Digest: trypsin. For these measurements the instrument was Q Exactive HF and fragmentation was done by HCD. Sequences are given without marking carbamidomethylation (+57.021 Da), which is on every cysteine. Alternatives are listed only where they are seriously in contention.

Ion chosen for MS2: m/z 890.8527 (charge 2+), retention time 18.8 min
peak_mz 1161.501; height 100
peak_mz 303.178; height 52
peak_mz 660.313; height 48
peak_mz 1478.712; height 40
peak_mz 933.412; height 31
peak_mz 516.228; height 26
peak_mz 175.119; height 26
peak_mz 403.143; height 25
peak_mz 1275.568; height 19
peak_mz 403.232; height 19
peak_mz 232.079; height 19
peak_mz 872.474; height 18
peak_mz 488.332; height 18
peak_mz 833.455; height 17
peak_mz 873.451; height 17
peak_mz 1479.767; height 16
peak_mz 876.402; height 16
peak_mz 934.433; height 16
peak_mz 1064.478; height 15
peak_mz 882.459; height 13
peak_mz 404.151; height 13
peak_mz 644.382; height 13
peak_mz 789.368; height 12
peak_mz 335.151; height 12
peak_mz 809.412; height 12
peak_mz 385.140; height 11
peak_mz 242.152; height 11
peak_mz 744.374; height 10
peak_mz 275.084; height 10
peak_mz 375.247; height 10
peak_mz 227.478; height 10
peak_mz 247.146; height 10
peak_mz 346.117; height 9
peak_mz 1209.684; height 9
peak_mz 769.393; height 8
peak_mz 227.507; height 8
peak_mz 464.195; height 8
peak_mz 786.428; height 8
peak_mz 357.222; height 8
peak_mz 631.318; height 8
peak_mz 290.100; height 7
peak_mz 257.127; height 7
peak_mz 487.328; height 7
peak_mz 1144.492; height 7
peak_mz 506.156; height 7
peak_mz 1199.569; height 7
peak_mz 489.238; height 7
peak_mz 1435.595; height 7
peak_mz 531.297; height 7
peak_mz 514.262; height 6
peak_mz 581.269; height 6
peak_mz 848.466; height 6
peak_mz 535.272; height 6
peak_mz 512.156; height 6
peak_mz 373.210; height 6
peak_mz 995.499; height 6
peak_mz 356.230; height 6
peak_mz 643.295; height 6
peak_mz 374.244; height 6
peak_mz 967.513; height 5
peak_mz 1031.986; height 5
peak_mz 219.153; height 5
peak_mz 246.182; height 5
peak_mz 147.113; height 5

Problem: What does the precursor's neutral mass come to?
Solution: 1779.691 Da. Working: subtract the proton mass 1.00728 from the m/z, then multiply by 2.

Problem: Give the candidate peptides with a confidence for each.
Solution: ACNCNPMGSEPVECR
Reliability: confident, 99%

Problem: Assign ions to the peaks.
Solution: 175.119 -> y1, 335.151 -> y2, 464.195 -> y3, 660.313 -> y5, 789.368 -> y6, 876.402 -> y7, 933.412 -> y8, 1064.478 -> y9, 1161.501 -> y10, 581.269 -> y10++, 1275.568 -> y11, 1435.595 -> y12, 232.079 -> b2, 346.117 -> b3, 506.156 -> b4, 643.295 -> y5-NH3, 1144.492 -> y10-NH3